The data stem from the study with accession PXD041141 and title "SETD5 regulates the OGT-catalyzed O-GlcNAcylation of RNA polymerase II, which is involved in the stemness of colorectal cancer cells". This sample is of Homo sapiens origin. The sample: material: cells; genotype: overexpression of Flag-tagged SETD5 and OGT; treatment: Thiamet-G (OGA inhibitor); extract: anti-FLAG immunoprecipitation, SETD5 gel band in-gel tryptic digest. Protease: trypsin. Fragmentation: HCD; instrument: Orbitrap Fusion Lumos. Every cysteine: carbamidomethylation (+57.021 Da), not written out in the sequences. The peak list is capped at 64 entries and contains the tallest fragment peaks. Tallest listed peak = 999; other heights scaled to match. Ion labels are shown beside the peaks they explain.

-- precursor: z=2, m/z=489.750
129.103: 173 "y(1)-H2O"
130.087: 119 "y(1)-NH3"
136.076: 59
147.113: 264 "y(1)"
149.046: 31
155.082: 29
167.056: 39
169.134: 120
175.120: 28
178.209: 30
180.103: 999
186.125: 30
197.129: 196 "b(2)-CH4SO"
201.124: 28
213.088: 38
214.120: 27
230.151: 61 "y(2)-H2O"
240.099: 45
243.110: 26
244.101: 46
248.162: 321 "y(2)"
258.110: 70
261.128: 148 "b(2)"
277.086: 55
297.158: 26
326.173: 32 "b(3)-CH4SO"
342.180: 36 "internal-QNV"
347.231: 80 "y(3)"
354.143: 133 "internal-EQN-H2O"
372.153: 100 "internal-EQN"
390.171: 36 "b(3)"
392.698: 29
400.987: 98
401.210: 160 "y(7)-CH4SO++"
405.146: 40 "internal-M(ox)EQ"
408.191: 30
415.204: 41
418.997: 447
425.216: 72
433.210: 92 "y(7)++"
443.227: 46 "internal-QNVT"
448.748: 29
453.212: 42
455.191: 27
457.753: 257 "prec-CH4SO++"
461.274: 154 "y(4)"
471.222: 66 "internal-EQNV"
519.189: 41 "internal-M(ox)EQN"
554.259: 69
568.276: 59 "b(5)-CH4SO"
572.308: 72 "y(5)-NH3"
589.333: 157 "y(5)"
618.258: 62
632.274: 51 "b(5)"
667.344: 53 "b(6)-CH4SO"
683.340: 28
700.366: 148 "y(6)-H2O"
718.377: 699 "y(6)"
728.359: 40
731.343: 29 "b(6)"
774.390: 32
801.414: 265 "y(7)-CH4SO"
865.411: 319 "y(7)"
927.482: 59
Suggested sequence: LM(ox)EQNVTK
Posterior probability: 99%
Formula: C40H71N11O15S; Backbone bonds with an ion: 7 of 7; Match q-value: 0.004; Organism: Homo sapiens; Measured neutral mass: 977.485 Da; Peptide ends: one end was not made by the enzyme; Order taken from the database: none